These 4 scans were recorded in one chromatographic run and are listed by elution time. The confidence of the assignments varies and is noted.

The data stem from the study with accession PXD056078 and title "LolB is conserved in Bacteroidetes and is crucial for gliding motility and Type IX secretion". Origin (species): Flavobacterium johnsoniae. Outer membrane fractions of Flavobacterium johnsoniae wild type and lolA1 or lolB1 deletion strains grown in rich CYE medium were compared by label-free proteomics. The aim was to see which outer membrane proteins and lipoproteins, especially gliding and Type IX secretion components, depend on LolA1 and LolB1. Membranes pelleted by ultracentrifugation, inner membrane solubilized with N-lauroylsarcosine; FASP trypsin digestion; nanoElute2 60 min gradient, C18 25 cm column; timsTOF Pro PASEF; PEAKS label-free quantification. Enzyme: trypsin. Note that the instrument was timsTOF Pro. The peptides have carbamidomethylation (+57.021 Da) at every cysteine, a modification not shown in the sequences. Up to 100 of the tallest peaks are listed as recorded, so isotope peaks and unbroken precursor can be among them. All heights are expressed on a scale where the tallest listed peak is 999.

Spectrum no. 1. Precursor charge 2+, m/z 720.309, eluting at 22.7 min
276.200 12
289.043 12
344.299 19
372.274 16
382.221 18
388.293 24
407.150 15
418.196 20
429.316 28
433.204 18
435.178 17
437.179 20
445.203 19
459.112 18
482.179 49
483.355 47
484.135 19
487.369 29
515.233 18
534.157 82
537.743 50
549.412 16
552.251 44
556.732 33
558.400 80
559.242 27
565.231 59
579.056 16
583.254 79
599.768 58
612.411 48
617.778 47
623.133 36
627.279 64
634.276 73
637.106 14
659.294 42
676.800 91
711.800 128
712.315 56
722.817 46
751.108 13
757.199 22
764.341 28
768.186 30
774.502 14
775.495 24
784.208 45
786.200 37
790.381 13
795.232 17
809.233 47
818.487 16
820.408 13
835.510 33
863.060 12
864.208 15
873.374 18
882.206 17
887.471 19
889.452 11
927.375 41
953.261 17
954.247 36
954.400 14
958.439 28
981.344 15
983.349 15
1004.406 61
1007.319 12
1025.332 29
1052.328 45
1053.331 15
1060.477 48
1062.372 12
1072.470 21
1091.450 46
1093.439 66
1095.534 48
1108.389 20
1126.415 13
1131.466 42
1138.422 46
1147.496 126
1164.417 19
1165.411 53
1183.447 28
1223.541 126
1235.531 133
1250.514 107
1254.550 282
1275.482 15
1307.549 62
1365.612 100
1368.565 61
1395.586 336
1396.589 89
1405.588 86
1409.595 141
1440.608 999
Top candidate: ADYSDYNAVIKK and an iron(III) ion in place of three protons (+52.911 Da), position not fixed by the fragments
Confidence: uncertain, 40%
Assignments: 388.29 y_3, 487.37 y_4, 558.40 y_5, 711.80 prec-NH3²⁺, 768.19 b_6, 818.49 y_7-NH3, 835.51 y_7, 864.21 b_7-H2O, 882.21 b_7, 953.26 b_8, 1052.33 b_9, 1053.33 b_9 iso1, 1165.41 b_10, 1275.48 b_11-H2O, 1368.57 y_11

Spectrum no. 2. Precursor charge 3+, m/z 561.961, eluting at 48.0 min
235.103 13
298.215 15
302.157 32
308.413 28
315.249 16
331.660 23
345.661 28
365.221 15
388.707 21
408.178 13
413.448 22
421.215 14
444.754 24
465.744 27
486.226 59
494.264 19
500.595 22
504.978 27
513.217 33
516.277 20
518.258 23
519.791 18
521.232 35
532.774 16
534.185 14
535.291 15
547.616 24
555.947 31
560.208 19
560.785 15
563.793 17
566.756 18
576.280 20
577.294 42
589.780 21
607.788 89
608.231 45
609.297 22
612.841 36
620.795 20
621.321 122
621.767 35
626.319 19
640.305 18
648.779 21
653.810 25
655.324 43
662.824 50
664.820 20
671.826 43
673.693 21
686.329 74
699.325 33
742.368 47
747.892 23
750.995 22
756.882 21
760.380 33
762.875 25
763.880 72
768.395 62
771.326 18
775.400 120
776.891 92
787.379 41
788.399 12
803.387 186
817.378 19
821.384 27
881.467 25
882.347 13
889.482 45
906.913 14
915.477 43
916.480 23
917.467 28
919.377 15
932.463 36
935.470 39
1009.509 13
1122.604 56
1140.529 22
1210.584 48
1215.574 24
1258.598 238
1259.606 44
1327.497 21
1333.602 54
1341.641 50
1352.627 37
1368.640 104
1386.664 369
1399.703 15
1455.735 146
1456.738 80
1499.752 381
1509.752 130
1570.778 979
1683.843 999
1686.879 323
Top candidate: LAIQPELLFSTQGTK + a calcium ion in place of two protons (+37.947 Da) (site open)
Confidence: probable, 90%
Assignments: 298.22 b_3, 302.16 y_6-H2O²⁺, 516.28 y_5-H2O, 555.95 prec-H2O³⁺, 620.80 y_11-H2O²⁺, 621.32 y_6, 768.40 y_7, 775.40 a_7, 776.89 y_14-H2O²⁺, 803.39 b_7, 881.47 y_8, 1258.60 y_11, 1259.61 y_11 iso1, 1368.64 y_12-H2O, 1386.66 y_12, 1499.75 y_13, 1570.78 y_14

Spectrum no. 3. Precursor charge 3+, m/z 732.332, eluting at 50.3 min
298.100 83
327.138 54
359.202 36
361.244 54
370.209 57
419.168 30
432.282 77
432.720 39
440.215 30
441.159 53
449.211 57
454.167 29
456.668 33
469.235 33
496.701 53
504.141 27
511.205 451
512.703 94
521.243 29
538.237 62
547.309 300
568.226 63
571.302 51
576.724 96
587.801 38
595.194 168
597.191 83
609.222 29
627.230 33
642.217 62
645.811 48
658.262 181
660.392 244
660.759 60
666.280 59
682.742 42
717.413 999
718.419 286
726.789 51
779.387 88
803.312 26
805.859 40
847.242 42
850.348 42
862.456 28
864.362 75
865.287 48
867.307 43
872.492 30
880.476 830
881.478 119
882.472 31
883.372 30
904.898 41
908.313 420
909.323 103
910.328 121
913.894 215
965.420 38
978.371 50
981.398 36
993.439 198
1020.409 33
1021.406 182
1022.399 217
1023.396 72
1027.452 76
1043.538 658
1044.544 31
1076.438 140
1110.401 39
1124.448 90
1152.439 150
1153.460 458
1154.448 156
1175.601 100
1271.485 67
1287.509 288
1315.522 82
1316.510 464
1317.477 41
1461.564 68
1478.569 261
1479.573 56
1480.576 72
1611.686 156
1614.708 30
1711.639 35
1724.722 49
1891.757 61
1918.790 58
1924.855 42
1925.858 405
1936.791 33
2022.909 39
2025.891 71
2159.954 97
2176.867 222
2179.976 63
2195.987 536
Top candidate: GNVVTNPGDLM(ox)YYGIDATIK and a calcium ion in place of two protons (+37.947 Da), position not fixed by the fragments
Confidence: uncertain, 60%
Also possible: GNVVTNP(ox)GDLMYYGIDATIK and a calcium ion in place of two protons (+37.947 Da), position not fixed by the fragments - outside chance, 30%
Assignments, taking the likeliest candidate: 361.24 y_3, 370.21 b_4, 432.28 y_4, 547.31 y_5, 660.39 y_6, 717.41 y_7, 718.42 y_7 iso1, 805.86 y_14²⁺, 862.46 y_8-H2O, 880.48 y_8, 881.48 y_8 iso1, 904.90 y_16-NH3²⁺, 1043.54 y_9, 1044.54 y_9 iso1, 1315.52 b_12, 1461.56 b_13-NH3, 1478.57 b_13, 1479.57 b_13 iso1, 1480.58 b_13 iso2, 1724.72 y_15, 1918.79 b_18-NH3, 1924.86 y_17

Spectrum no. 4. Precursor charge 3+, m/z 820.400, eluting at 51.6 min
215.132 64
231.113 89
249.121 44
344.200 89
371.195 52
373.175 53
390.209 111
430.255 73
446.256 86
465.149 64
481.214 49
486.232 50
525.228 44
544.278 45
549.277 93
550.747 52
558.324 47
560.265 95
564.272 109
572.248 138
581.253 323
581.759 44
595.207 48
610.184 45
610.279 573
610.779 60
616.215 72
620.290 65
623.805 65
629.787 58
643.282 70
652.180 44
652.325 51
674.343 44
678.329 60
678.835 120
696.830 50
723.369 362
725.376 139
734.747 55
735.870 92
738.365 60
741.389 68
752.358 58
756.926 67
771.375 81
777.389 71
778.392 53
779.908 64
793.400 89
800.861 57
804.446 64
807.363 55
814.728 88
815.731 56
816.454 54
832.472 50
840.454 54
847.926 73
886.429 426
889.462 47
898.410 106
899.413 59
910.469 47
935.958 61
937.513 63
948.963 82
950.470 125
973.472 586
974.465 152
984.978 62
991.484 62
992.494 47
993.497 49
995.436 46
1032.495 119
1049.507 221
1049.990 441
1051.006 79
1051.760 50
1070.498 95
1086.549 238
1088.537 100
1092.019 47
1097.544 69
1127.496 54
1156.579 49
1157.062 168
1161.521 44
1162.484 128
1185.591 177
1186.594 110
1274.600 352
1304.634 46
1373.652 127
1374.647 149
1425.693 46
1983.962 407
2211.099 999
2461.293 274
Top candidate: FTLNSTTSTGEIVISYLGYENK with a sodium ion in place of a proton (+21.982 Da) (unlocalised)
Confidence: probable, 90%
Assignments: 231.11 b_2-H2O, 249.12 b_2, 344.20 b_3-H2O, 373.18 y_3-NH3, 610.28 y_5, 723.37 y_6, 725.38 y_12²⁺, 814.73 prec-NH3³⁺, 847.93 y_15²⁺, 886.43 y_7, 948.96 y_17²⁺, 973.47 y_8, 1049.51 y_19²⁺, 1086.55 y_9, 1097.54 y_20-NH3²⁺, 1156.58 y_21²⁺, 1161.52 b_11, 1274.60 b_12, 1373.65 b_13, 1374.65 b_13 iso1, 1983.96 y_18, 2211.10 y_20